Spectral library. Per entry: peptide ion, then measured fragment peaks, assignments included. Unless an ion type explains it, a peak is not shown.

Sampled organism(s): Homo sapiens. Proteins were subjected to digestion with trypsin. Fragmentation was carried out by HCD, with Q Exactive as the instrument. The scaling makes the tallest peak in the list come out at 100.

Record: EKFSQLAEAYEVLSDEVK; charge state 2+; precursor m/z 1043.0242
101.071;9 imm(Q)
129.102;52 y1-H2O
130.086;10 y1-NH3
147.113;20 y1
240.134;53 b2-H2O
246.181;22 y2
258.144;19 b2
357.213;11 y3-H2O
363.165;11 int(FSQ)
375.223;13 y3
387.203;12 b3-H2O
405.212;44 b3
476.249;12 int(FSQL)
490.250;14 y4
492.242;9 b4
577.281;44 y5
602.291;9 b5-H2O
620.302;11 b5
690.365;42 y6
698.348;9 b12 2+
715.376;13 b6-H2O
733.386;19 b6
789.434;23 y7
804.423;15 b7
918.475;24 y8
933.466;13 b8
1004.502;12 b9
1034.015;24 prec-H2O 2+
1034.516;35 prec-NH3 2+
1081.539;38 y9
1152.575;53 y10
1281.618;55 y11
1296.606;10 b11
1352.656;100 y12
1395.675;12 b12
1465.739;50 y13
1593.799;13 y14
1680.830;28 y15
1827.900;18 y16
Conf.: 0.99

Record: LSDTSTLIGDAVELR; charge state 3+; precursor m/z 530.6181
143.118;3 int(IG-CO)
171.112;3 int(IG)
173.128;3 a2
175.119;12 y1
201.123;4 b2
215.139;3 int(TL)
217.082;4 int(DT)
244.092;4 int(GDA)
271.176;3 y2-NH3
286.103;3 int(SDT-H2O)
286.138;4 int(IGD)
288.203;21 y2
304.113;5 int(SDT)
399.186;3 b4-H2O
417.198;7 b4
417.245;21 y3
486.218;3 b5-H2O
516.313;25 y4
587.267;17 b6-H2O
587.349;37 y5
605.277;8 b6
690.365;3 a7
700.349;12 b7-H2O
702.376;21 y6
718.360;7 b7
741.388;4 y7-H2O
759.397;100 y7
872.481;21 y8
985.566;3 y9
Conf.: 0.99

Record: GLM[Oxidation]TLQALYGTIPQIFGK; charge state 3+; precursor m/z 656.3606
120.081;6 imm(F)
129.102;11 y1-H2O
136.076;48 imm(Y)
143.118;11 a2
147.113;8 y1
204.134;6 y2
215.139;6 int(TL)
226.118;24 int(PQ)
318.147;6 b3
339.202;16 int(IPQ)
345.202;13 y6 2+
351.203;17 y3
464.286;12 y4
486.272;8 int(PQIF)
514.269;10 b5-H2O
689.397;100 y6
713.362;9 b7-H2O
731.374;15 b7
844.457;13 b8
903.531;7 y8
960.551;21 y9
1105.599;6 y10-H2O
1123.613;14 y10
Conf.: 0.99

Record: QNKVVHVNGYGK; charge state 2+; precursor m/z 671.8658
101.071;12 a1
110.071;10 imm(H)
129.102;75 y1-H2O
130.086;12 y1-NH3
147.113;27 y1
186.124;10 y2-H2O
204.134;42 y2
225.098;20 b2-H2O
226.082;12 b2-NH3
237.135;9 int(VH)
353.193;13 b3-H2O
367.197;9 y3
424.217;19 y4
452.261;10 b4-H2O
453.245;35 b4-NH3
470.273;10 b4
538.261;37 y5
551.326;10 b5-H2O
552.312;15 b5-NH3
590.301;11 b11-NH3 2+
637.330;27 y6
662.859;92 prec-H2O 2+
663.354;100 prec-NH3 2+
689.372;12 b6-NH3
774.388;70 y7
873.456;74 y8
972.524;43 y9
1100.619;23 y10
Conf.: 0.99

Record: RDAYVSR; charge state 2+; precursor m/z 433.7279
112.087;17 imm(R-NH3)
136.075;14 imm(Y)
157.108;10 y1-H2O
158.092;23 y1-NH3
175.119;61 y1
245.124;26 y2-NH3
255.109;8 b2-NH3
272.135;15 b2
343.172;9 b3
361.219;6 y3
424.722;24 prec-H2O 2+
425.213;100 prec-NH3 2+
478.239;8 a4
489.208;8 b4-NH3
506.235;34 b4
524.281;9 y4
577.309;33 y5-H2O
588.274;9 b5-NH3
595.318;47 y5
605.302;37 b5
664.340;14 a6
675.308;7 b6-NH3
692.334;21 b6
710.345;54 y6
Conf.: 0.99